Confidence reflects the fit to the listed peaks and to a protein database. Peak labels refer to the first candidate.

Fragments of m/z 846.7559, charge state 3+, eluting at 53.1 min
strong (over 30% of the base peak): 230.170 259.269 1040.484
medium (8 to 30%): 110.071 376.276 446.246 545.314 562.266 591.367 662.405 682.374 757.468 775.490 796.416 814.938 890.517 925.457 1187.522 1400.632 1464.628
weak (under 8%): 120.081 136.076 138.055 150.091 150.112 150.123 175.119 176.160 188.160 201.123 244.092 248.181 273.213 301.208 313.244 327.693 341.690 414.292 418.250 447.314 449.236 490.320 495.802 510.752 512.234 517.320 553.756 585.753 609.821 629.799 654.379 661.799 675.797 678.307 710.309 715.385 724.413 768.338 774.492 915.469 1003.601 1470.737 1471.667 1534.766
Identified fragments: 110.07 = immonium H, 136.08 = immonium Y, 230.17 = tag ion, 244.09 = internal-NE, 341.69 = b4^2, 376.28 = y1, 418.25 = a2, 446.25 = b2, 490.32 = y2, 512.23 = b7-17^2, 517.32 = a3, 545.31 = b3, 585.75 = b8-17^2, 591.37 = y3, 654.38 = a4, 662.41 = y4, 675.80 = b9^2, 682.37 = b4, 768.34 = b11^2, 775.49 = y5, 796.42 = b5, 890.52 = y6, 925.46 = b6, 1003.60 = y7, 1040.48 = b7, 1187.52 = b8, 1400.63 = b10-64, 1464.63 = b10, 1471.67 = b11-64
Match: [TMT6plex]-SEVHNEDM[Oxidation]YNAIDLATNK[TMT6plex]
Conf.: 0.99
Mods: a TMT 6/10/11-plex tag on the N-terminus, oxidation on M8 and a TMT 6/10/11-plex tag on K18
Monoisotopic mass: 2537.2474 Da
Error: -0.6 ppm
Matched intensity: 62%
Cleavages seen: 16 of 17
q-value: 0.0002
Source protein: Ribosome hibernation promotion factor (yvyD, P28368)
Order taken from the database: S1-E2

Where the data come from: Taxonomy: Bacillus subtilis PY79. Sample conditions: strain: PY79; material: mature spores; extract: high pH reversed-phase peptide fraction; fraction: 2. The proteins had been digested by trypsin. For these measurements the instrument was Orbitrap Fusion.